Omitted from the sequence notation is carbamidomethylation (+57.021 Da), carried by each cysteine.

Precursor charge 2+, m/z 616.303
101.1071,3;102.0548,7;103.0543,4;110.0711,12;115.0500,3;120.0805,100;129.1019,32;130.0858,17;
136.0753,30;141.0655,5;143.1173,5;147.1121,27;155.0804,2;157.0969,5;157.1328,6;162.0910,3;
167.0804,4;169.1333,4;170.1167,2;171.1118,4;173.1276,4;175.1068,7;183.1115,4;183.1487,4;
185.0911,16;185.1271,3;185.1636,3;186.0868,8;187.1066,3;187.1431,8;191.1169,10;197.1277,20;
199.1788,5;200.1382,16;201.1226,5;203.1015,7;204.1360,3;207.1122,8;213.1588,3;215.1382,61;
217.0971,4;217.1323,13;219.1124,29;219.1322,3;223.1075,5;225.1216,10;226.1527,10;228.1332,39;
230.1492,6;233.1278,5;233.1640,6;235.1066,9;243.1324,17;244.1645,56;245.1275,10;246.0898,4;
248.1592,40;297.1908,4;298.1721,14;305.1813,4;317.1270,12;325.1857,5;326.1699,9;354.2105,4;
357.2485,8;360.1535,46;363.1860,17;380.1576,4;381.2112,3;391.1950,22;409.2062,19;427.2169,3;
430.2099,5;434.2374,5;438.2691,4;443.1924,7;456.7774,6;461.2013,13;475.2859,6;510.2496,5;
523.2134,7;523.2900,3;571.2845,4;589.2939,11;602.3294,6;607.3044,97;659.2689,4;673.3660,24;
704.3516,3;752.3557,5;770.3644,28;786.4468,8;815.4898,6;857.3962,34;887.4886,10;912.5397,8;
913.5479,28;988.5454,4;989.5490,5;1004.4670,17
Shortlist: {"GGIFSYPFDTK": "99%"}
Chemical formula: C59H82N12O17; Share of listed intensity explained: 47%; Neutral mass: 1230.591 Da; Residues whose order the peaks leave open: none
Marked peaks: 101.1071 (imm K) | 115.0500 (b(2)) | 120.0805 (imm F) | 129.1019 (y(1)-H2O) | 130.0858 (y(1)-NH3) | 136.0753 (imm Y) | 147.1121 (y(1)) | 200.1382 (a(3)) | 228.1332 (b(3)) | 230.1492 (y(2)-H2O) | 248.1592 (y(2)) | 360.1535 (internal PFD) | 363.1860 (y(3)) | 461.2013 (internal PFDT) | 510.2496 (y(4)) | 523.2134 (internal YPFD) | 589.2939 (y(5)-H2O) | 607.3044 (y(5)) | 752.3557 (y(6)-H2O) | 770.3644 (y(6)) | 857.3962 (y(7)) | 1004.4670 (y(8))

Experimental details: The digestion used trypsin. MS instrument: Q Exactive. Fragment m/z values are singly charged equivalents where a charge could be assigned, and as recorded otherwise.